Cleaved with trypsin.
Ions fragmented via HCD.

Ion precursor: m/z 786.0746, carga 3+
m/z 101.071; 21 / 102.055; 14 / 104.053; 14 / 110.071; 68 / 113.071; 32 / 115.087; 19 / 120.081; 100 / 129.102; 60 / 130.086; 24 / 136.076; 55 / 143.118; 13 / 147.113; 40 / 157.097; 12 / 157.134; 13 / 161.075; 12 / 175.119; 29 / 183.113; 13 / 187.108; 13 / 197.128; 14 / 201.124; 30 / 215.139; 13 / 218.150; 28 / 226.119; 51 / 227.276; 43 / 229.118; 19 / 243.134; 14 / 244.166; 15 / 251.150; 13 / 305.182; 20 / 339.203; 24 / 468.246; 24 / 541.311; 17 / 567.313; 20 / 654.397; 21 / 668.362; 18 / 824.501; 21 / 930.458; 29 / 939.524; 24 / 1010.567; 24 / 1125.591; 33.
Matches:
- GMPQIEVTFDIDADGILHVSAK [fairly high]
Elemental formula: C104H166N26O34S; Mass error: +10.1 ppm; Matched intensity: 73%
Peak identities: [(101.071, "immonium Q"), (102.055, "immonium E"), (104.053, "immonium M"), (110.071, "immonium H"), (120.081, "immonium F"), (129.102, "y1-H2O"), (130.086, "y1-NH3"), (147.113, "y1"), (161.075, "a2"), (187.108, "int(VS)"), (201.124, "y2-NH3"), (215.139, "int(IE-CO)"), (218.150, "y2"), (226.119, "int(PQ)"), (229.118, "int(EV)"), (243.134, "int(IE)"), (251.150, "int(LH)"), (305.182, "y3"), (339.203, "int(PQI)"), (468.246, "int(PQIE)"), (541.311, "y5"), (567.313, "int(PQIEV)"), (654.397, "y6"), (668.362, "int(PQIEVT)"), (824.501, "y8"), (939.524, "y9"), (1010.567, "y10"), (1125.591, "y11")]